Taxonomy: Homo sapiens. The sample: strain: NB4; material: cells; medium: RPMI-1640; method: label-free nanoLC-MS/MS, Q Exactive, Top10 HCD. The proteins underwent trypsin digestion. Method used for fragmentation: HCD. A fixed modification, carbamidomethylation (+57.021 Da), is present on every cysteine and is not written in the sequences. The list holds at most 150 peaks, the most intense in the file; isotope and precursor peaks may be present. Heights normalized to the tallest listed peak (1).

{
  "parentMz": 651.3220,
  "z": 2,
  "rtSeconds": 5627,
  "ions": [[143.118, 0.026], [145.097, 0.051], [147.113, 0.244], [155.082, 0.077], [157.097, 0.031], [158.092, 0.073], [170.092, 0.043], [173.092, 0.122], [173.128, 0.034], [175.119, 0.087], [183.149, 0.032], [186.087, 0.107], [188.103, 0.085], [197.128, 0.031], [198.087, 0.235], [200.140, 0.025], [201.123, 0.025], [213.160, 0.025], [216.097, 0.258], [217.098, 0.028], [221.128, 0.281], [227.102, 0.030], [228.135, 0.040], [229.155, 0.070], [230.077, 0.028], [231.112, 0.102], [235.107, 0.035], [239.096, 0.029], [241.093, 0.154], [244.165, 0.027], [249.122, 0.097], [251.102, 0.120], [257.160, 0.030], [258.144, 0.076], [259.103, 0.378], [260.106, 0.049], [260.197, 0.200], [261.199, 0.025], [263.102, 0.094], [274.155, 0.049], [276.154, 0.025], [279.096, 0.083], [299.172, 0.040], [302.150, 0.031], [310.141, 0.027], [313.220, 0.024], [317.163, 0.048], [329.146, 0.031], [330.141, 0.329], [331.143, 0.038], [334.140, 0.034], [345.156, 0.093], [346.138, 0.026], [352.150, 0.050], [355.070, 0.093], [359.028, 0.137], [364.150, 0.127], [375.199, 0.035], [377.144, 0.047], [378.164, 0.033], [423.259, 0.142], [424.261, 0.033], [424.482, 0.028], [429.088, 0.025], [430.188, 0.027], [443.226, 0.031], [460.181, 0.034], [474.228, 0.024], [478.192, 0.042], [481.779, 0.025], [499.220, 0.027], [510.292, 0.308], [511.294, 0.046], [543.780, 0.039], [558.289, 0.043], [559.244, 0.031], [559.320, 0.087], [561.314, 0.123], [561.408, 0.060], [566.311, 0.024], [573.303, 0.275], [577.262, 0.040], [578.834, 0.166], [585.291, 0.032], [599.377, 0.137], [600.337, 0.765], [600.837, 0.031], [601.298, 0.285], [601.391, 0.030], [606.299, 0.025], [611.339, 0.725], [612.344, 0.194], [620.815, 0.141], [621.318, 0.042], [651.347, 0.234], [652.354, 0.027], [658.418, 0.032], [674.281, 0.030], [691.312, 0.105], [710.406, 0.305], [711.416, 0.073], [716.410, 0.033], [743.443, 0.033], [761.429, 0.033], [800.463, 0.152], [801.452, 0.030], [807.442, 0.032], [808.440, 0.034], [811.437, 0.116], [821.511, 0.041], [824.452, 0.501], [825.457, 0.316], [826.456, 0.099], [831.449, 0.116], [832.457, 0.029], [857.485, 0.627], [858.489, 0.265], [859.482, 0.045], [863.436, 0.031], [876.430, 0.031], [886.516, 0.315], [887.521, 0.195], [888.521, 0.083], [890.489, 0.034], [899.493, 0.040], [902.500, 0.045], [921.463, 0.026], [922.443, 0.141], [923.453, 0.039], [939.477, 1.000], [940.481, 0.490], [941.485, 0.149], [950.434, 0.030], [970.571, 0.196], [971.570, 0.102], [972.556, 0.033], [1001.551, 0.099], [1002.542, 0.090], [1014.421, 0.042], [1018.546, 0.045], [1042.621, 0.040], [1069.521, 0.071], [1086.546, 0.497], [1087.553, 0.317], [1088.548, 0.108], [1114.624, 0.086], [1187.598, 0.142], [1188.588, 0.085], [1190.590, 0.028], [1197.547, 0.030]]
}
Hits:
1. [Carbamyl]-ATFDNVTSYLK, 99%
Elemental formula: C58H88N14O20
Calculated monoisotopic mass: 1300.6299 Da
Precursor error: -0.4 ppm
Share of listed intensity explained: 43%
Source protein: tRNA (guanine-N(7)-)-methyltransferase non-catalytic subunit WDR4 (WDR4, P57081)
Observed mass: 1300.629 Da
Residues the ladder does not order: none
Fragment matches:
ion	m/z
y8+	939.477
y5+	611.339
y7+	824.452
y9+	1086.546
y8+ 13C	940.481
y9+ 13C	1087.553
y7+ 13C	825.457
y4+	510.292
y6+	710.406
b2+	216.097
y1+	147.113
b2-H2O+	198.087
y2+	260.197
y5+ 13C	612.344
y8+ 13C2	941.485
y3+	423.259
y10+	1187.598
y8-NH3+	922.443
internal TFD	364.150
y9+ 13C2	1088.548
y7+ 13C2	826.456
b3-H2O+	345.156
a2+	188.103
y9-NH3+	1069.521
internal TSY	352.150
internal FDN	377.144
y4+ 13C	511.294
b4+	478.192
y8-NH3+ 13C	923.453
y9++	543.780
internal TSY-H2O	334.140
b4-H2O+	460.181
y3+ 13C	424.261
y10-H2O++	585.291
internal DNV	329.146
b6-NH3+	674.281
b2+ 13C	217.098
y8-H2O+	921.463
internal TFD-H2O	346.138
y2+ 13C	261.199